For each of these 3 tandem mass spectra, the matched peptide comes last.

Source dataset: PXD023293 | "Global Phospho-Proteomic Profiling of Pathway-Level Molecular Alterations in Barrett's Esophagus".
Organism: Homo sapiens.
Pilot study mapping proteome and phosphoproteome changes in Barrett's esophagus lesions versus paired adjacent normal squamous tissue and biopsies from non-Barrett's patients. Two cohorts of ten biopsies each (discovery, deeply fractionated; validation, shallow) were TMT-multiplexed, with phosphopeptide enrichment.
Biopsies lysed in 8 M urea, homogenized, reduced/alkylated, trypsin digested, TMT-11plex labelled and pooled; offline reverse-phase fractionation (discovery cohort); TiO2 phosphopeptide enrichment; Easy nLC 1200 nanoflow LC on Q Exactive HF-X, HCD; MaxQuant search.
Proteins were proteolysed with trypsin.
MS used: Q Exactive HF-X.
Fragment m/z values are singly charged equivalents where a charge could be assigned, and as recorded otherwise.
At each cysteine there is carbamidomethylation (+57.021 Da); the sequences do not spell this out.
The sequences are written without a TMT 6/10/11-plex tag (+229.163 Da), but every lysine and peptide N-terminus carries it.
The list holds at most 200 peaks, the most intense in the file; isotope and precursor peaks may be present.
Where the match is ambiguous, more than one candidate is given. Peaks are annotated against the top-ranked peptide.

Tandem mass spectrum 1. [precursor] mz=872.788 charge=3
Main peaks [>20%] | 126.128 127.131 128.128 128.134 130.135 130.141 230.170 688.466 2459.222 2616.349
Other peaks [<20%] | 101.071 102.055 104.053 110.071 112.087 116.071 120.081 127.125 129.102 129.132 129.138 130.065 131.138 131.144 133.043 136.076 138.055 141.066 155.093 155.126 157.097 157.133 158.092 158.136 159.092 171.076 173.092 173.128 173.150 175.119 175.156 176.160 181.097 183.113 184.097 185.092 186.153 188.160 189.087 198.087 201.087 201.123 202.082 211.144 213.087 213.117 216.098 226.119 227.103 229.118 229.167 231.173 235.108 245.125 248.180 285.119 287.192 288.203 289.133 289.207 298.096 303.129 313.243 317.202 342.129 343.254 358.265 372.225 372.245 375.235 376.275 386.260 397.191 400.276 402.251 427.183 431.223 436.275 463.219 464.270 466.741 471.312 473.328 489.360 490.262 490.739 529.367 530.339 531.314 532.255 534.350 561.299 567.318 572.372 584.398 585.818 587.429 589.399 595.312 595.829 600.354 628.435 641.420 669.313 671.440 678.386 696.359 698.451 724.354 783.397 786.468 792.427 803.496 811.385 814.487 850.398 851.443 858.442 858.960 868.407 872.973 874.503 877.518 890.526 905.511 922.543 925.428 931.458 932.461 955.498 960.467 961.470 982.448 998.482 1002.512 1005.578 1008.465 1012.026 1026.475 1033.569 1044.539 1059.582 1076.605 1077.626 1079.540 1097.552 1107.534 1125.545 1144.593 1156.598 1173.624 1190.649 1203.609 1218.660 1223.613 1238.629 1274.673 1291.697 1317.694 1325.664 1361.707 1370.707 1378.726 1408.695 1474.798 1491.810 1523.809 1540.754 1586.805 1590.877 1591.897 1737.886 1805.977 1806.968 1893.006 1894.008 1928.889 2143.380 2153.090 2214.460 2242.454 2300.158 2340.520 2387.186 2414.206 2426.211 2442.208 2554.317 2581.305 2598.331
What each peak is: 102.055: immonium E | 104.053: immonium M | 112.087: immonium R-17 | 120.081: immonium F | 126.128: reporter ion | 127.125: reporter ion | 127.131: reporter ion | 128.128: reporter ion | 128.134: reporter ion | 129.102: internal-VG-28 | 129.132: reporter ion | 129.138: reporter ion | 130.135: reporter ion | 130.141: reporter ion | 131.138: reporter ion | 131.144: reporter ion | 157.097: internal-VG | 158.092: y1-17 | 159.092: immonium W | 171.076: internal-ST-18 | 173.128: internal-TV-28 | 175.119: y1 | 183.113: internal-TV-18 | 189.087: internal-ST | 198.087: internal-TN-18 | 201.123: internal-TV | 202.082: internal-SGG | 216.098: internal-TN | 230.170: whole tag | 231.173: whole tag 13C | 285.119: internal-STN-18 | 289.207: a1 | 303.129: internal-STN | 317.202: b1 | 402.251: y5^2 | 436.275: a2 | 464.270: b2 | 567.318: a3 | 572.372: y3-17 | 589.399: y3 | 595.312: b3 | 595.829: y8^2 | 671.440: y4-17 | 688.466: y4 | 696.359: a4 | 724.354: b4 | 786.468: y5-17 | 803.496: y5 | 811.385: b5 | 850.398: b6-18 | 868.407: b6 | 890.526: y6 | 925.428: b7 | 998.482: a8 | 1002.512: y17-18^2 | 1008.465: b8-18 | 1026.475: b8 | 1059.582: y7-17 | 1076.605: y7 | 1097.552: a9 | 1107.534: b9-18 | 1125.545: b9 | 1173.624: y8-17 | 1190.649: y8 | 1238.629: b10 | 1274.673: y9-17 | 1291.697: y9 | 1325.664: b11 | 1361.707: y10-17 | 1378.726: y10 | 1408.695: b12-18 | 1474.798: y11-17 | 1491.810: y11 | 1540.754: b13 | 1590.877: y12 | 1805.977: y15 | 1806.968: y15 13C | 1893.006: y16 | 1894.008: y16 13C | 1928.889: b16 | 2153.090: y18 | 2300.158: y19 | 2616.349: parent
Peptide: SFMESGGTVLSTNWSDVGKR
Match confidence: high
Molecular formula: C108[13C]8H184N28[15N]2O36S

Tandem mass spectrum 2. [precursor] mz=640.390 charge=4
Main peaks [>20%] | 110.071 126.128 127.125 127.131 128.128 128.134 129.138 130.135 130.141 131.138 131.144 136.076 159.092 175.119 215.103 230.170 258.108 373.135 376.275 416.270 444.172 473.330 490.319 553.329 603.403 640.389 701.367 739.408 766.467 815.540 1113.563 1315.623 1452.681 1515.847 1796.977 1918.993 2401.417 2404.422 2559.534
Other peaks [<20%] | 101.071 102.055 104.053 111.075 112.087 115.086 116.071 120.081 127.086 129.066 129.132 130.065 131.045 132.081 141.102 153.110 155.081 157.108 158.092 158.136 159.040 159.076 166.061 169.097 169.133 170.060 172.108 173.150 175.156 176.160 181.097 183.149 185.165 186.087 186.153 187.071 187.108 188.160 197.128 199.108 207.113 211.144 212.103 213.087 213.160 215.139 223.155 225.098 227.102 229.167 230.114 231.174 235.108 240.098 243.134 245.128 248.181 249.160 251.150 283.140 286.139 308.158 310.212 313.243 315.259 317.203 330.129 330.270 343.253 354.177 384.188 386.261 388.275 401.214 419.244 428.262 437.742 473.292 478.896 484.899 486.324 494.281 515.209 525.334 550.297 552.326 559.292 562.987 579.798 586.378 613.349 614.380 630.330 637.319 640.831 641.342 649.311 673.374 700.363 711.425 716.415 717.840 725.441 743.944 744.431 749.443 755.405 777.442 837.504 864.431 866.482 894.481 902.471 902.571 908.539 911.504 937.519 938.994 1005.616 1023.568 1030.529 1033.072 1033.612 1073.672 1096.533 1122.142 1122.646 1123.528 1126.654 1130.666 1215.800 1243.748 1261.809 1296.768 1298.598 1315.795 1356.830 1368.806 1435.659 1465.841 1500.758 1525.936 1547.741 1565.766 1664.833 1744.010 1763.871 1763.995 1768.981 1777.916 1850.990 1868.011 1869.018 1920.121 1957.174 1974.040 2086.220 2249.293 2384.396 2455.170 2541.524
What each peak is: 102.055: immonium E | 104.053: immonium M | 126.128: reporter ion | 127.125: reporter ion | 127.131: reporter ion | 128.128: reporter ion | 128.134: reporter ion | 129.132: reporter ion | 129.138: reporter ion | 130.135: reporter ion | 130.141: reporter ion | 131.138: reporter ion | 131.144: reporter ion | 230.170: whole tag | 231.174: whole tag 13C | 315.259: a1 | 343.253: b1 | 376.275: y1 | 473.330: y2 | 640.389: parent^4 | 716.415: y4 | 815.540: b3 | 902.571: b4 | 1005.616: a5 | 1033.612: b5 | 1073.672: y5 | 1130.666: b6 | 1243.748: b7 | 1315.795: y7 | 1356.830: b8 | 1525.936: y9 | 1744.010: y11 | 1957.174: b11 | 2086.220: b12
Peptide: IKDSMPLLEKNEPK
Match confidence: fairly high
Molecular formula: C104[13C]16H204N22[15N]4O31S

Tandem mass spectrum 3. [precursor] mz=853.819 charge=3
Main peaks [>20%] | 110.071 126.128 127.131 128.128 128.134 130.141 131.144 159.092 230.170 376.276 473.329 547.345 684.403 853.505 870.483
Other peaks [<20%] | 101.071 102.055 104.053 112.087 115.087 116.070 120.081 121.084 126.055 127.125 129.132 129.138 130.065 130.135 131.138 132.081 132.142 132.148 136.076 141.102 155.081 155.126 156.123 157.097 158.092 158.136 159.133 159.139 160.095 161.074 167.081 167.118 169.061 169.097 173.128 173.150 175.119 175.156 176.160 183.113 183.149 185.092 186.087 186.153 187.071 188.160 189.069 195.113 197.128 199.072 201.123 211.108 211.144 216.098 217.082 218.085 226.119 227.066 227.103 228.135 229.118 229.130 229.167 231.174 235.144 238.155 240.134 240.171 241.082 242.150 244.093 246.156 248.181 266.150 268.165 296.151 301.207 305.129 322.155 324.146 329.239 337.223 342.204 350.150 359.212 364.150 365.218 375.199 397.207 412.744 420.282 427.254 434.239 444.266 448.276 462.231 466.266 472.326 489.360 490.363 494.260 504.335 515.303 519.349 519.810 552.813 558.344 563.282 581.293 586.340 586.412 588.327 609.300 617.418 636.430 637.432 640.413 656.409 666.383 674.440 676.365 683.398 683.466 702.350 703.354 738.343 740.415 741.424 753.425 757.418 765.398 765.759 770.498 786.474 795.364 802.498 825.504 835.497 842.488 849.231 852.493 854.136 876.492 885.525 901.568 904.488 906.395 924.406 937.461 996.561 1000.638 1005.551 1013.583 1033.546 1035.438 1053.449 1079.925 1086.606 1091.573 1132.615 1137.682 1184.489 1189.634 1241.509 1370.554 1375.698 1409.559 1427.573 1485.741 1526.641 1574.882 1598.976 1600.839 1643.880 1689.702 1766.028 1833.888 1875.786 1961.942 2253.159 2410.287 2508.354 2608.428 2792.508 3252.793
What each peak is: 101.071: immonium Q | 102.055: immonium E | 126.128: reporter ion | 127.125: reporter ion | 127.131: reporter ion | 128.128: reporter ion | 128.134: reporter ion | 129.132: reporter ion | 129.138: reporter ion | 130.135: reporter ion | 130.141: reporter ion | 131.138: reporter ion | 131.144: reporter ion | 132.142: reporter ion 13C | 132.148: reporter ion 13C | 230.170: whole tag | 231.174: whole tag 13C | 329.239: b1 | 376.276: y1 | 444.266: b2 | 473.329: y2 | 515.303: b3 | 558.344: a4 | 586.340: b4 | 586.412: y3 | 683.398: b5 | 683.466: y4 | 740.415: b6 | 741.424: b6 13C | 770.498: y5 | 885.525: y6 | 996.561: y7-17 | 1013.583: y7
Peptide: VDAAPGIPPAVESIQDSPLPK
Match confidence: high
Molecular formula: C110[13C]8H193N25[15N]2O35